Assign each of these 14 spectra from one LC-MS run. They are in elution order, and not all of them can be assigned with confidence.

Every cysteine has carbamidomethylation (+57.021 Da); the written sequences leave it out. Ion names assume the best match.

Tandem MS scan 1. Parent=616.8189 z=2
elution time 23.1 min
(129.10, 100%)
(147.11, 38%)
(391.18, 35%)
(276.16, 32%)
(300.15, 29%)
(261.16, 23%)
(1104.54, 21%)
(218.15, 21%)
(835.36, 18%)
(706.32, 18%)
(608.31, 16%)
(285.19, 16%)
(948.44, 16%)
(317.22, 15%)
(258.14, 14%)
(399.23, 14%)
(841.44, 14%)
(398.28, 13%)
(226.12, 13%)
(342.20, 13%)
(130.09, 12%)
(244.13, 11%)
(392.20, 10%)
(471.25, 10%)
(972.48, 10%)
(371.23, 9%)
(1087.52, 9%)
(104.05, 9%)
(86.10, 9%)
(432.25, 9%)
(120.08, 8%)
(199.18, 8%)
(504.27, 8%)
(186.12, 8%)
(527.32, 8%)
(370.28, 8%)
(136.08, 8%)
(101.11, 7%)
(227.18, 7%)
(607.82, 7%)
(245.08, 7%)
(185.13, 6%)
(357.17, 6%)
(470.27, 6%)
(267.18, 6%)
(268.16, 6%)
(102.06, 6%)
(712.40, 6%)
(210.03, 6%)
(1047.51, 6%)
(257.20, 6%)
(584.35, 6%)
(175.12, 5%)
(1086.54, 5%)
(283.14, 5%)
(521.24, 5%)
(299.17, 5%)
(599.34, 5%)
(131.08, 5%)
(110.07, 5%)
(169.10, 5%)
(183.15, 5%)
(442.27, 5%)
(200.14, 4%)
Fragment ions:
147.11 → y1 +K
261.16 → y2 +N
392.20 → y3 +M
521.24 → y4 +E
706.32 → y6 +GQ
835.36 → y7 +E
948.44 → y8 +I
1047.51 → y9 +V
1104.54 → y10 +G
186.12 → b2 +KG
285.19 → b3 +V
398.28 → b4 +I
527.32 → b5 +E
584.35 → b6 +G
712.40 → b7 +Q
841.44 → b8 +E
972.48 → b9 +M
1086.54 → b10 +N
129.10 → y1-H2O
130.09 → y1-NH3
244.13 → y2-NH3
1087.52 → y10-NH3
169.10 → b2-NH3
267.18 → b3-H2O
268.16 → b3-NH3
101.11 → a1
257.20 → a3
370.28 → a4
608.31 → precursor-NH3 2+
300.15 → internal IEG
342.20 → internal VIE
399.23 → internal GVIE
86.10 → immonium L/I
102.06 → immonium E
104.05 → immonium M
Interpretation: KGVIEGQEMNK
Posterior probability: 0.99
Other contenders: none
Error: +0.1 ppm
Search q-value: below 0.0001

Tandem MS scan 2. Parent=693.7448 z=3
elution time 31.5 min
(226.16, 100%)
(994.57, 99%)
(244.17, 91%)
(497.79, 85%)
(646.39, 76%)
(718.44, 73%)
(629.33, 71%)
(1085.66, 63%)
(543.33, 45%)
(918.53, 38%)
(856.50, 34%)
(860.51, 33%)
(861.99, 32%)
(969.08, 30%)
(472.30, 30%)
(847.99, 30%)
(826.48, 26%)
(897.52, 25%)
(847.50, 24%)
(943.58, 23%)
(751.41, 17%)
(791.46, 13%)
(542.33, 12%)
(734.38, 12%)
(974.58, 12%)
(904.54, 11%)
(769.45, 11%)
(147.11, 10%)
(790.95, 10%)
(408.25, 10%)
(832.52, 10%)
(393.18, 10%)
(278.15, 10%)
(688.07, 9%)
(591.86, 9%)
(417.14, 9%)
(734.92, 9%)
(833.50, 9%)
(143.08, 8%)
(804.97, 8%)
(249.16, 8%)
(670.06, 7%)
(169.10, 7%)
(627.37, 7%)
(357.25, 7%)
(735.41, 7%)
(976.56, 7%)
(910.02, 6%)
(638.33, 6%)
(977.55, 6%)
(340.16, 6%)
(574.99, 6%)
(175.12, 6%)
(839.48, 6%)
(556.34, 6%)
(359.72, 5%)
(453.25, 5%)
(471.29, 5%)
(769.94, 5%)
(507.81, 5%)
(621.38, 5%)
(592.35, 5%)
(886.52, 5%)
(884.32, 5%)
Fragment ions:
147.11 → y1 +K
244.17 → y2 +P
357.25 → y3 +L
471.29 → y4 +N
542.33 → y5 +A
769.45 → y7 +NI
826.48 → y8 +G
897.52 → y9 +A
994.57 → y10 +P
497.79 → y10 2+
856.50 → y17 2+
969.08 → y19 2+ +PK
646.39 → y19 3+
670.06 → y20 3+ +A
143.08 → b2 +AA
621.38 → b6
718.44 → b7 +P
359.72 → b7 2+
860.51 → b9 +AA
1085.66 → b11 +PK
543.33 → b11 2+
591.86 → b12 2+ +P
627.37 → b13 2+ +A
804.97 → b17 2+
861.99 → b18 2+ +N
918.53 → b19 2+ +L
226.16 → y2-H2O
977.55 → y10-NH3
847.99 → y17-NH3 2+
910.02 → b19-NH3 2+
832.52 → a9
688.07 → precursor-NH3 3+
169.10 → internal AP
340.16 → internal PAGN
453.25 → internal PAGNI
Interpretation: AAPKPRPAAPKPAGNIANLPK
Posterior probability: 0.99
Other contenders: none
Error: +0.6 ppm
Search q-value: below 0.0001

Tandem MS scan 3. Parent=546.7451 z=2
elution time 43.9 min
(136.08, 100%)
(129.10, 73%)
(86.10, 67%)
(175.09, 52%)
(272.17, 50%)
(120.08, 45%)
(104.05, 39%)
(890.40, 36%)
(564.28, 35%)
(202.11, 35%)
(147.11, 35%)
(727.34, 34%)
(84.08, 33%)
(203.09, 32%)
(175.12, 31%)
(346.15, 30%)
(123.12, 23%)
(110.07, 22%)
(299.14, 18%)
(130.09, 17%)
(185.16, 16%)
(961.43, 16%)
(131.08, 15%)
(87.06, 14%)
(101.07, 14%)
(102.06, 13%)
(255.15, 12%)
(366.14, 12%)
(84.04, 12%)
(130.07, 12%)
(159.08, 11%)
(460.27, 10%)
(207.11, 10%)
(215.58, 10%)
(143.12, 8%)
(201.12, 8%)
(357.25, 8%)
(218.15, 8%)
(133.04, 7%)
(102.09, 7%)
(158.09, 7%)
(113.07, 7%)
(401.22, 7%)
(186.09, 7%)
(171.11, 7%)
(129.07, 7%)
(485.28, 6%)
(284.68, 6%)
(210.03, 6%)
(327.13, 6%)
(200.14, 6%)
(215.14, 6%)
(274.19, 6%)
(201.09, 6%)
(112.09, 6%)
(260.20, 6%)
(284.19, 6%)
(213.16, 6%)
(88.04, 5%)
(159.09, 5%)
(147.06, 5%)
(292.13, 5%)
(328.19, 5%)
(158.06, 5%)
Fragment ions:
175.12 → y1 +R
272.17 → y2 +P
401.22 → y3 +E
564.28 → y4 +Y
727.34 → y5 +Y
890.40 → y6 +Y
961.43 → y7 +A
203.09 → b2 +MA
366.14 → b3 +Y
158.09 → y1-NH3
255.15 → y2-NH3
175.09 → a2
84.04 → immonium E-H2O
102.06 → immonium E
104.05 → immonium M
112.09 → immonium R-NH3
136.08 → immonium Y
Interpretation: MAYYYEPR
Posterior probability: 0.99
Other contenders: none
Error: +0.9 ppm
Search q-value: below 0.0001

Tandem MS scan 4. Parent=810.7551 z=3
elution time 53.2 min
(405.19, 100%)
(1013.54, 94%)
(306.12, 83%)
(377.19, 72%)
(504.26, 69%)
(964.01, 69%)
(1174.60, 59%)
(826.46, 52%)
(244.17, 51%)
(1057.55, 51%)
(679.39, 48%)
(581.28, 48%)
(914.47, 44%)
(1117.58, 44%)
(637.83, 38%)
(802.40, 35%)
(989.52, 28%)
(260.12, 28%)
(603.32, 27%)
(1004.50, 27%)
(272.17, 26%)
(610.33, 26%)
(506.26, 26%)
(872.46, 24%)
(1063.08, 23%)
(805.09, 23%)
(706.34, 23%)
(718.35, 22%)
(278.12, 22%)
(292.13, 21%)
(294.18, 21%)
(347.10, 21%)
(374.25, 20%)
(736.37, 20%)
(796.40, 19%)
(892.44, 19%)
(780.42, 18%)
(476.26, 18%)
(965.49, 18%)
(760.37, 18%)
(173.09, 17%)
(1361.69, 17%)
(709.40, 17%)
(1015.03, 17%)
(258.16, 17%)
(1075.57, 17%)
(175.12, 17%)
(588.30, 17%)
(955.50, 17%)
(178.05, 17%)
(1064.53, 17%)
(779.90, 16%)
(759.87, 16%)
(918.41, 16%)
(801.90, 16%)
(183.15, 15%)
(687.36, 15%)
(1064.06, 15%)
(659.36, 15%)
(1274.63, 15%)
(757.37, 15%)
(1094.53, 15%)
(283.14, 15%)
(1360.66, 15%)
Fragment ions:
244.17 → y2 +PK
610.33 → y6
709.40 → y7 +V
872.46 → y8 +Y
1057.55 → y10 +GQ
914.47 → y17 2+
964.01 → y18 2+ +V
1013.54 → y19 2+ +V
1063.08 → y20 2+ +V
306.12 → b3 +(pyro)-QGH
405.19 → b4 +V
504.26 → b5 +V
603.32 → b6 +V
581.28 → b11 2+
637.83 → b12 2+ +L
687.36 → b13 2+ +V
779.90 → b15 2+ +GQ
278.12 → a3
377.19 → a4
476.26 → a5
173.09 → internal AT
258.16 → internal TR
292.13 → internal QY
Interpretation: (pyro)-QGHVVVATRDDLVGQYVGHTAPK
Posterior probability: 0.99
Other contenders: none
Error: -0.7 ppm
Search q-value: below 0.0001

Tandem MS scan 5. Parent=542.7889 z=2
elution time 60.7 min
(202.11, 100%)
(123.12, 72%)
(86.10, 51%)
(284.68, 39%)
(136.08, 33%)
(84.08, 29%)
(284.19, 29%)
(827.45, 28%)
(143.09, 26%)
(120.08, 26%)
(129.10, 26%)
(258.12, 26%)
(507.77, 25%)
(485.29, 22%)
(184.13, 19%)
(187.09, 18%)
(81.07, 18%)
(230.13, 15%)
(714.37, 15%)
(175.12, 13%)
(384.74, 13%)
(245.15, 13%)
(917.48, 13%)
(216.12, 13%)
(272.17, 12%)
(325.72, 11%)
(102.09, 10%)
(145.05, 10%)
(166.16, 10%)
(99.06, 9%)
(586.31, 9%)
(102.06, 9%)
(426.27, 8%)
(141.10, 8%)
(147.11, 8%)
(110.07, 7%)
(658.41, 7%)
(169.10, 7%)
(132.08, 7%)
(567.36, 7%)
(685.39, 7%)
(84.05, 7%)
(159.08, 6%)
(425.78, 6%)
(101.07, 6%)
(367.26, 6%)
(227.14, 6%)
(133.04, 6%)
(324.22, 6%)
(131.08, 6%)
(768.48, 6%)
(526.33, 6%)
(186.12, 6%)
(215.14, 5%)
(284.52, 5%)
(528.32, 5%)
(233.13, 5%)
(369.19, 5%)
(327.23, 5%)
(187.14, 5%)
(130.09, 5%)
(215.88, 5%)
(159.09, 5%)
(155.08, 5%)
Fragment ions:
175.12 → y1 +R
272.17 → y2 +P
586.31 → y4 +QW
714.37 → y5 +Q
827.45 → y6 +L
258.12 → b2 +AW
230.13 → a2
84.05 → immonium Q-NH3
86.10 → immonium L/I
101.07 → immonium Q
159.09 → immonium W
Interpretation: AWLQQWPR
Posterior probability: 0.85
Other contenders: none
Error: +1.7 ppm
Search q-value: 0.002

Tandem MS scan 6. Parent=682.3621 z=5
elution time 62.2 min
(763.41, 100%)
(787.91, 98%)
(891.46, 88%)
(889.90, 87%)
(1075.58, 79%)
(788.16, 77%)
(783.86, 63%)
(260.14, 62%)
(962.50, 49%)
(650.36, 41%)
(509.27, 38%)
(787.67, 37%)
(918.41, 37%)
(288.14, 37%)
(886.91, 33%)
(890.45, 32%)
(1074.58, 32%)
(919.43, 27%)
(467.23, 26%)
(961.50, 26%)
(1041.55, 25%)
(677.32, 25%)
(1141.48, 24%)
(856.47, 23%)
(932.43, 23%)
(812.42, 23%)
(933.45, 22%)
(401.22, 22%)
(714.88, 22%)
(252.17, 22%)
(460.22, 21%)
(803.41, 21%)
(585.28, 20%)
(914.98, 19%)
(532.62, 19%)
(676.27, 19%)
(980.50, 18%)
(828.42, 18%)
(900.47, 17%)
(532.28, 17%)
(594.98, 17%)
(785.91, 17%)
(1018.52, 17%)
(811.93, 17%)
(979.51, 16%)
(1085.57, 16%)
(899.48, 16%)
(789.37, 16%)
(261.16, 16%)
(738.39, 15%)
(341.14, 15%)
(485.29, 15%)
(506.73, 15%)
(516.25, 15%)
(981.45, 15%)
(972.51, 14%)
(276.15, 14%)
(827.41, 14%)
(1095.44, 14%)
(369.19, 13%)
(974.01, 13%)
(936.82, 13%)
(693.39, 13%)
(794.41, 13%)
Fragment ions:
650.36 → y12 2+
714.88 → y13 2+ +E
763.41 → y14 2+ +P
509.27 → y14 3+
914.98 → y17 2+ +GVF
972.51 → y18 2+ +D
979.51 → y26 3+
261.16 → b2 +IF
828.42 → y15-NH3 2+
1085.57 → b10-NH3
Interpretation: IFPGGEIQFLHPKDGVFPETSNEGRVPVGKR
Posterior probability: 0.60
Other contenders: none

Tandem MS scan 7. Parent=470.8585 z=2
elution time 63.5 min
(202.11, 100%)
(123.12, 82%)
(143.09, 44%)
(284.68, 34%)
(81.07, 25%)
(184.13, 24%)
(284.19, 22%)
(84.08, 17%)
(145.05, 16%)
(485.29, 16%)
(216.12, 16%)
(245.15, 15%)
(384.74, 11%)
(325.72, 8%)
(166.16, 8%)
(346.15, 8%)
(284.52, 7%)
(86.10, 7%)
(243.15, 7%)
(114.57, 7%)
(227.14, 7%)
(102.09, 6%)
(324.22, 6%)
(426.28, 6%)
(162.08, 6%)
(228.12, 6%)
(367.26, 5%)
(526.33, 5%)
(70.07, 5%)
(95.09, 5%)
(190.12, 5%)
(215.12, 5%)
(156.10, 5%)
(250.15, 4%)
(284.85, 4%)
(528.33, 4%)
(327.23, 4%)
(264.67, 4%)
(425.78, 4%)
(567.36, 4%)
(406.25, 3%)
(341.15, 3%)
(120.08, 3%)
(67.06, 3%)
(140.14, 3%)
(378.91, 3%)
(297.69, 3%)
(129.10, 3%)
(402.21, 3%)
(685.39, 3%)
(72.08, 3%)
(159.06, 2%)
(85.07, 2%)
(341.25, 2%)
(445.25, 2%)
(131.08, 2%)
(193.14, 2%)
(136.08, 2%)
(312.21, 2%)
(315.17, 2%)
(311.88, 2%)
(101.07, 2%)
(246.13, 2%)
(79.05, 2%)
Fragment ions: no assignments
Interpretation: no peptide assigned

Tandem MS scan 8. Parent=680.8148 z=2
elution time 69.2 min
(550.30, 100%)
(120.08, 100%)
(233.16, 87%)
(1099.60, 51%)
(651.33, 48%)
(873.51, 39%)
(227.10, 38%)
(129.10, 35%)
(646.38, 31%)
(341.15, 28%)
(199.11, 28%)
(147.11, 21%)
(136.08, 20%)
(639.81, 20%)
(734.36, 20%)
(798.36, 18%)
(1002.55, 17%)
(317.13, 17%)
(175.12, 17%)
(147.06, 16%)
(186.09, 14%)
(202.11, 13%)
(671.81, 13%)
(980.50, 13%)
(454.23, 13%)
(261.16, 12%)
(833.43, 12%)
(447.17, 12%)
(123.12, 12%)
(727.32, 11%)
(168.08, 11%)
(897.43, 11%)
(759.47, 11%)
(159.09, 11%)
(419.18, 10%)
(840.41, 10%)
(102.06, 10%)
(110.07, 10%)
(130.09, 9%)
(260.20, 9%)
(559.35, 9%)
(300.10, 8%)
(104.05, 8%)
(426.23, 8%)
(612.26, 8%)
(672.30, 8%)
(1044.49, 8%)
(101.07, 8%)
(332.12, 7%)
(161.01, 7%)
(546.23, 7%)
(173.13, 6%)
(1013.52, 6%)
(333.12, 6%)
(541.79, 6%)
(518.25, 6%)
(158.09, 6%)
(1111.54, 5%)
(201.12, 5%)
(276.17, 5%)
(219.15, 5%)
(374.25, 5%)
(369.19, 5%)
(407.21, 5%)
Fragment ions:
175.12 → y1 +R
276.17 → y2 +T
407.21 → y3 +M
651.33 → y5 +PF
798.36 → y6 +M(ox)
897.43 → y7 +V
1044.49 → y8 +F
186.09 → b2 +QG
317.13 → b3 +M
734.36 → y6-CH4SO
833.43 → y7-CH4SO
980.50 → y8-CH4SO
1111.54 → y9-CH4SO
168.08 → b2-H2O
300.10 → b3-NH3
447.17 → b4-NH3
546.23 → b5-NH3
101.07 → a1
158.09 → a2
671.81 → precursor-H2O 2+
672.30 → precursor-NH3 2+
104.05 → immonium M
120.08 → immonium F
Interpretation: QGMFVM(ox)PFMTR
Posterior probability: 0.99
Other contenders: none
Error: +0.9 ppm
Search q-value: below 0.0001
Further peaks fit a co-eluting peptide: FIPENISGEILK, 2+, precursor 680.38. Ions: y1 147.11, y2 260.20, b2 261.16, y6 646.38, y7 759.47, y8 873.51, y9 1002.55, y10 1099.60

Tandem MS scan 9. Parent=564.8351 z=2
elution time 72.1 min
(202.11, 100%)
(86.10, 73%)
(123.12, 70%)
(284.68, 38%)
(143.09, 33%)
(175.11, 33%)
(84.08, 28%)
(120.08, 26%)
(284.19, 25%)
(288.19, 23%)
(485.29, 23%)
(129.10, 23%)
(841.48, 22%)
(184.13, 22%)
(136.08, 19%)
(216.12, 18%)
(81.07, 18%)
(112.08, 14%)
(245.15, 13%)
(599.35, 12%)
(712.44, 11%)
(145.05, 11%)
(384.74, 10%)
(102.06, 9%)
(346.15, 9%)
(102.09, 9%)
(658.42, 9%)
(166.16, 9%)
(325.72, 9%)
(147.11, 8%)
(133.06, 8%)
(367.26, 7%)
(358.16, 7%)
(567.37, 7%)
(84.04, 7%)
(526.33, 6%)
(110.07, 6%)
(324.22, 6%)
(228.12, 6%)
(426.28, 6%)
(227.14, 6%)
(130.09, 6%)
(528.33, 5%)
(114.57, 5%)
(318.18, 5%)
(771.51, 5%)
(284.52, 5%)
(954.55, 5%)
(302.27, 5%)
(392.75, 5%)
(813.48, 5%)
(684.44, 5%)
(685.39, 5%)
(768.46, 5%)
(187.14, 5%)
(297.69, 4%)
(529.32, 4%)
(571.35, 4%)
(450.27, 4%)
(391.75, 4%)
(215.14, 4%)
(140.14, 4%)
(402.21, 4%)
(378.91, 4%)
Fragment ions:
658.42 → y6
771.51 → y7 +L
358.16 → b3 +VEE
768.46 → b7
954.55 → b9 +VS
84.04 → immonium E-H2O
86.10 → immonium L/I
102.06 → immonium E
Interpretation: VEELLLAVSR
Posterior probability: 0.35
Other contenders: AALRMAAGVLR [0.05]
More than one peptide fits the precursor and some of the fragments.

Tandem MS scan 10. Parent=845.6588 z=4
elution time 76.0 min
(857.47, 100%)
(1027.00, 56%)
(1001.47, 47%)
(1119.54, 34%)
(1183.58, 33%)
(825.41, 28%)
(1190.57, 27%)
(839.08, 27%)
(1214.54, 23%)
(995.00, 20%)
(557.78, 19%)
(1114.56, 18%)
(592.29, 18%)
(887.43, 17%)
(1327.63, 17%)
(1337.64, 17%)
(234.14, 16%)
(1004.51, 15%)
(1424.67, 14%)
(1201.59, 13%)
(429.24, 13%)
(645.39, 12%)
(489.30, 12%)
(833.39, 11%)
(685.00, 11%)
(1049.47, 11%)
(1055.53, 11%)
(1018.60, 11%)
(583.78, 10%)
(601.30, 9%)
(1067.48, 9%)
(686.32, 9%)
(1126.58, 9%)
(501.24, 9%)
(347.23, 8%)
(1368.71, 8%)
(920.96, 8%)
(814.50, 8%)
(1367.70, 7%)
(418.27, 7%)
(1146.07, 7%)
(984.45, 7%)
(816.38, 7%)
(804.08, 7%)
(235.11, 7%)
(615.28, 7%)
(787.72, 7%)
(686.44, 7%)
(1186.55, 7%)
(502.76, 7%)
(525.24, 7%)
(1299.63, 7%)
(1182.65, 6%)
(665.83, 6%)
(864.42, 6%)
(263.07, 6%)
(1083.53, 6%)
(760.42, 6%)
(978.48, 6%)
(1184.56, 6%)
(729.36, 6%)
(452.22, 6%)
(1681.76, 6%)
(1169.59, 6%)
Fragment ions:
234.14 → y2 +SK
452.22 → y4 +AM(ox)
615.28 → y5 +Y
686.32 → y6 +A
1169.59 → y10
864.42 → y15 2+
920.96 → y16 2+ +L
978.48 → y17 2+ +D
1027.00 → y18 2+ +P
685.00 → y18 3+
1067.48 → b9
1214.54 → b10 +F
1327.63 → b11 +L
1424.67 → b12 +P
1049.47 → b18 2+
995.00 → y18-CH4SO 2+
525.24 → b9-H2O 2+
1186.55 → a10
1299.63 → a11
Interpretation: MRVTQGCFSFLPDLSDDQIKQQVAYAM(ox)SK
Posterior probability: 0.90
Other contenders: none
Error: +0.4 ppm
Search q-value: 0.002

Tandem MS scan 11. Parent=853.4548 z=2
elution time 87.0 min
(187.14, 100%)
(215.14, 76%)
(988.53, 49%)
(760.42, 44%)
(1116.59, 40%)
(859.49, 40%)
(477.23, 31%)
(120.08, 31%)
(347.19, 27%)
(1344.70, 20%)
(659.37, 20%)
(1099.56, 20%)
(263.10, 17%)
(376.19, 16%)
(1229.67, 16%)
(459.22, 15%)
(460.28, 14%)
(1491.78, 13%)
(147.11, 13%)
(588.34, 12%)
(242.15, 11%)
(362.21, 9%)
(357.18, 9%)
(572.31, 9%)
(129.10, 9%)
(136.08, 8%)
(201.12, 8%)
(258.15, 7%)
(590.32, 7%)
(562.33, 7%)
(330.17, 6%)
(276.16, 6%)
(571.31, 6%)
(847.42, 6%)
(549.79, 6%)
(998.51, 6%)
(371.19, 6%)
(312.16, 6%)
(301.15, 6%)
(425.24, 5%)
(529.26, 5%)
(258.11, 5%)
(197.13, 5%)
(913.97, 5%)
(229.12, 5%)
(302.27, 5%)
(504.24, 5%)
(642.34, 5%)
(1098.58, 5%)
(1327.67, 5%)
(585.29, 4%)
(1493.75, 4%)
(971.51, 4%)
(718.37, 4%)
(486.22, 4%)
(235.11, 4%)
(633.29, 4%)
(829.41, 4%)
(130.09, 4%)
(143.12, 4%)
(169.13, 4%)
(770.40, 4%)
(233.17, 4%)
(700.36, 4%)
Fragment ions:
147.11 → y1 +K
276.16 → y2 +E
347.19 → y3 +A
460.28 → y4 +I
659.37 → y6 +AQ
760.42 → y7 +T
859.49 → y8 +V
988.53 → y9 +E
1116.59 → y10 +Q
1229.67 → y11 +L
1344.70 → y12 +D
1491.78 → y13 +F
215.14 → b2 +TL
362.21 → b3 +F
477.23 → b4 +D
590.32 → b5 +L
718.37 → b6 +Q
847.42 → b7 +E
129.10 → y1-H2O
130.09 → y1-NH3
258.15 → y2-H2O
330.17 → y3-NH3
571.31 → y5-NH3
642.34 → y6-NH3
971.51 → y9-NH3
1098.58 → y10-H2O
1099.56 → y10-NH3
549.79 → y10-H2O 2+
1327.67 → y12-NH3
197.13 → b2-H2O
459.22 → b4-H2O
572.31 → b5-H2O
700.36 → b6-H2O
829.41 → b7-H2O
187.14 → a2
201.12 → internal VT
229.12 → internal DL
235.11 → internal FD-CO
242.15 → internal LQ
258.11 → internal QE
263.10 → internal FD
301.15 → internal TAQ
357.18 → internal DLQ
371.19 → internal LQE
376.19 → internal LFD
486.22 → internal DLQE
504.24 → internal FDLQ
120.08 → immonium F
Interpretation: TLFDLQEVTAQIAEK
Posterior probability: 0.99
Other contenders: none
Error: +1.0 ppm
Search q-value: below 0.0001

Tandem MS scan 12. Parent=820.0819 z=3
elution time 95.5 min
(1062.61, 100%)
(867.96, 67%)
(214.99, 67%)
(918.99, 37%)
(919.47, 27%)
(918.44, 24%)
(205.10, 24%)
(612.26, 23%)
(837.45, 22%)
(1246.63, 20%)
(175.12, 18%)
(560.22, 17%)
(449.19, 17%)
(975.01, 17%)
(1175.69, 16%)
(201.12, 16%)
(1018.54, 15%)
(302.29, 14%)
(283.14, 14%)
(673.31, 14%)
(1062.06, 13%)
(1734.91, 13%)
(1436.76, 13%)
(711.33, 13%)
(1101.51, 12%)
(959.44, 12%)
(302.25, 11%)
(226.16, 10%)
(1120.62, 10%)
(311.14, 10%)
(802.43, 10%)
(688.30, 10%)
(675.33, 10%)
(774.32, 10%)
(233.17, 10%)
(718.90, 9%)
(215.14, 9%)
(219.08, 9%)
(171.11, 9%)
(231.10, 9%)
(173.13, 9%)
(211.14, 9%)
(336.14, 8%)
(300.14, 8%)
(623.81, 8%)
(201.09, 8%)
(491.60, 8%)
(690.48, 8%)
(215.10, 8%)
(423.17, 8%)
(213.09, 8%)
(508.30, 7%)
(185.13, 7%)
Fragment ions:
175.12 → y1 +R
837.45 → y7
1062.61 → y9 +PK
1175.69 → y10 +L
1734.91 → y15
867.96 → y15 2+
975.01 → y17 2+ +LT
1018.54 → y18 2+ +S
1062.06 → y19 2+ +S
205.10 → b2 +FG
336.14 → b3 +M
423.17 → b4 +S
300.14 → internal PMA
560.22 → internal PMAME
673.31 → internal PMAMEL
Interpretation: FGMSSLTPMAMELPKPTIFFGR
Posterior probability: 0.90
Other contenders: none
Error: -0.8 ppm
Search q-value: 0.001

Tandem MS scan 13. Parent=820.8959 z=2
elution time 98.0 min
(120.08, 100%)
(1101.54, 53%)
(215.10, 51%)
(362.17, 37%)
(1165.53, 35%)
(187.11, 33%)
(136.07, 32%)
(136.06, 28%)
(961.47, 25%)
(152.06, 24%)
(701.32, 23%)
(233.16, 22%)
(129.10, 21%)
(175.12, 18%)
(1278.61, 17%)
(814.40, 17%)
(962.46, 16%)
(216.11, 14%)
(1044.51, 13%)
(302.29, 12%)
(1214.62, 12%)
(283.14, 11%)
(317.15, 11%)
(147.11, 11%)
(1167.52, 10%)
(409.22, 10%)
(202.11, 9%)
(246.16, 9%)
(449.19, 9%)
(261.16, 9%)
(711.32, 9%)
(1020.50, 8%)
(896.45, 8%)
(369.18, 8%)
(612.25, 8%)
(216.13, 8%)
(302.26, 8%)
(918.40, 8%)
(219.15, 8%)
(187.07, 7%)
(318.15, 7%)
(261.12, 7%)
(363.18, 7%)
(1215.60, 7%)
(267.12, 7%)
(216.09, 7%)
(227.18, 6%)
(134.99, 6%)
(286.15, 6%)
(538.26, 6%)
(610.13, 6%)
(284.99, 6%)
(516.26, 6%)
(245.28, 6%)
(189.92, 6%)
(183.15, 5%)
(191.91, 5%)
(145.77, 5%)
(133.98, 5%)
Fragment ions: no assignments
Interpretation: unknown

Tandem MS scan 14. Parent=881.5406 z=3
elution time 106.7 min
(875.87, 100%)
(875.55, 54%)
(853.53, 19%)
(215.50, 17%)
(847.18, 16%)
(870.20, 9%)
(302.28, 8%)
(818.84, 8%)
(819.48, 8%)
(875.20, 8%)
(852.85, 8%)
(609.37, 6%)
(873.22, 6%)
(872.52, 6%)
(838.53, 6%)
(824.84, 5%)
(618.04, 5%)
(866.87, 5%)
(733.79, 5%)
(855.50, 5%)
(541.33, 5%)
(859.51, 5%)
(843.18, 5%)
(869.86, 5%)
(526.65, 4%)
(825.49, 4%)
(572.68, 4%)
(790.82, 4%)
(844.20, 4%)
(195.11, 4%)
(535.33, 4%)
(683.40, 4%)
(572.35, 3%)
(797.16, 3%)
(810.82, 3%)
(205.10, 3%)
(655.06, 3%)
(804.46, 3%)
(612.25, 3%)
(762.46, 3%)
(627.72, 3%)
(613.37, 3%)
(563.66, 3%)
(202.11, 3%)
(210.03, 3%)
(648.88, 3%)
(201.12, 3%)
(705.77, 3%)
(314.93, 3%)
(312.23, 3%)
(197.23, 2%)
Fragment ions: no assignments
Interpretation: no peptide assigned

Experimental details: Sample organism: Ectocarpus siliculosus. Conditions of this sample: strain: Ec32; material: histones from isolated nuclei; extract: acid-extracted histones, SDS-PAGE gel band, protease digest. Digestion of the proteins employed trypsin. Fragmentation was carried out by HCD, with Q Exactive HF-X as the instrument.